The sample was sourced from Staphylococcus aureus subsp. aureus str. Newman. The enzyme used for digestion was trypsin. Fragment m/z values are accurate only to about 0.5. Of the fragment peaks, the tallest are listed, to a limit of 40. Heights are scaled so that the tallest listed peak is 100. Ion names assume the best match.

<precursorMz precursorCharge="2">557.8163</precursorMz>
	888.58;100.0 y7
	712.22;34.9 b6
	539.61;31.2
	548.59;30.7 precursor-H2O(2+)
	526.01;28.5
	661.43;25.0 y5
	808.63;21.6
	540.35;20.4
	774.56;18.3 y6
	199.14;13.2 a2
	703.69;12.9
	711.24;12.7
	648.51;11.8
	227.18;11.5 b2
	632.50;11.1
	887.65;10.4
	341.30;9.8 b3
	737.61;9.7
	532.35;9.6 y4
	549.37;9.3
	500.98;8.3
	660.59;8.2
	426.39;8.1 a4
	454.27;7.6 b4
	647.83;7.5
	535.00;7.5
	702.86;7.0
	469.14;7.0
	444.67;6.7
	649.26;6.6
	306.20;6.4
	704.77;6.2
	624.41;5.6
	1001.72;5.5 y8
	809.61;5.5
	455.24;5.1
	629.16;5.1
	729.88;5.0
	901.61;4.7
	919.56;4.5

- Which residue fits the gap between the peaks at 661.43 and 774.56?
  Gap 113.13: leucine or isoleucine (L/I), residue mass 113.08.

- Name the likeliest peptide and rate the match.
  LLNLEETFK(+8.01)
Estimated probability: 99%
Runners-up: -